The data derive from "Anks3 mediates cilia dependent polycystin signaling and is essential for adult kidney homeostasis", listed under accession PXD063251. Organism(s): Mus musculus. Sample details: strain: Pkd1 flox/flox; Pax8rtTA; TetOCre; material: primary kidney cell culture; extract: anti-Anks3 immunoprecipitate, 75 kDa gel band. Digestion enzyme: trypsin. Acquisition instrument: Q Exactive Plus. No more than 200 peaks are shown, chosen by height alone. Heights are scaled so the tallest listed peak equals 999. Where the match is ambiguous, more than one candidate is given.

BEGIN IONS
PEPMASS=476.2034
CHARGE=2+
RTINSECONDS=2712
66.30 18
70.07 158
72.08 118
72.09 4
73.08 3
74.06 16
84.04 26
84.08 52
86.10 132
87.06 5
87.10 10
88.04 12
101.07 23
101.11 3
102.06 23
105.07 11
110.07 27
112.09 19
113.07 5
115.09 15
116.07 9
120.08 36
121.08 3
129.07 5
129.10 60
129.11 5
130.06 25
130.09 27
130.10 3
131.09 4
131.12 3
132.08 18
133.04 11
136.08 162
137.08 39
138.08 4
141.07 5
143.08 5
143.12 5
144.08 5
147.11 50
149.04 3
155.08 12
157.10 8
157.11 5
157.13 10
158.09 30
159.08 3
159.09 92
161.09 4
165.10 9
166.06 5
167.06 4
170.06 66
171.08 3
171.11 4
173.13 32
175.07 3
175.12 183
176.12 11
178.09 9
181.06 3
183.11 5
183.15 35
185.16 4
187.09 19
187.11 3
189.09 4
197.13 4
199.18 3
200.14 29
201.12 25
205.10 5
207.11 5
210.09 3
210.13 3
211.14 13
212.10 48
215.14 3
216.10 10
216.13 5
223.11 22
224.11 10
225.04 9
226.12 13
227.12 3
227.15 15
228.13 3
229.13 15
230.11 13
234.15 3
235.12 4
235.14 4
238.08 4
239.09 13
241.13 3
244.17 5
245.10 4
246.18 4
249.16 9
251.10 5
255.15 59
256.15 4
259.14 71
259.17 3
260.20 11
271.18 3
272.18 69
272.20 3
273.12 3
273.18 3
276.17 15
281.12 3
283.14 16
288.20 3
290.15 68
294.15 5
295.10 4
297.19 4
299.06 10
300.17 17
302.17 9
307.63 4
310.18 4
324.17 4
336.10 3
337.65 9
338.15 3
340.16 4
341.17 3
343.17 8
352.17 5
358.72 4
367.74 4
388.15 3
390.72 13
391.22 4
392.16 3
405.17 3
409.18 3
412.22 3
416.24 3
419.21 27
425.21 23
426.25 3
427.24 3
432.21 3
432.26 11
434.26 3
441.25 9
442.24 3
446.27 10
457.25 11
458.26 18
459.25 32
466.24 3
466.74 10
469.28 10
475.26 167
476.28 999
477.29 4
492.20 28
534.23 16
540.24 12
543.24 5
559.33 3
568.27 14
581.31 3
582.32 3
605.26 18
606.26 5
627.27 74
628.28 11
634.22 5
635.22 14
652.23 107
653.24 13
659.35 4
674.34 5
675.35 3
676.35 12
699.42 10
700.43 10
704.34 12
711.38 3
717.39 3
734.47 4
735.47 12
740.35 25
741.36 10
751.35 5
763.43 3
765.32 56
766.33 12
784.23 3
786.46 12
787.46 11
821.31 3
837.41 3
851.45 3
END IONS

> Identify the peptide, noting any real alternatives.
WLC(cam)SDDR (very strong)

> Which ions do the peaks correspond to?
86.10: Imm-L/I | 87.10: Imm-L/I 13C | 88.04: Imm-D | 112.09: Imm-R-17 | 129.11: Imm-R | 133.04: Imm-C(cam) | 157.11: y1-18 | 158.09: y1-17 | 159.09: Imm-W | 175.12: y1 | 176.12: y1 13C | 272.18: a2 | 273.12: y2-17 | 273.18: a2 13C | 290.15: y2 | 300.17: b2 | 405.17: y3 | 432.21: a3 | 492.20: y4 | 634.22: y5-18 | 652.23: y5 | 653.24: y5 13C | 765.32: y6 | 766.33: y6 13C

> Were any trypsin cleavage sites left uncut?
Zero.

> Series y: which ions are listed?
y1, y2, y3, y4, y5 and y6.

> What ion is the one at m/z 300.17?
m/z 300.17 is due to b2, that is, the first 2 residues (WL), charge 1+.

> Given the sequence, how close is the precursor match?
From the calculated m/z, 476.2031, an error of +0.7 ppm follows.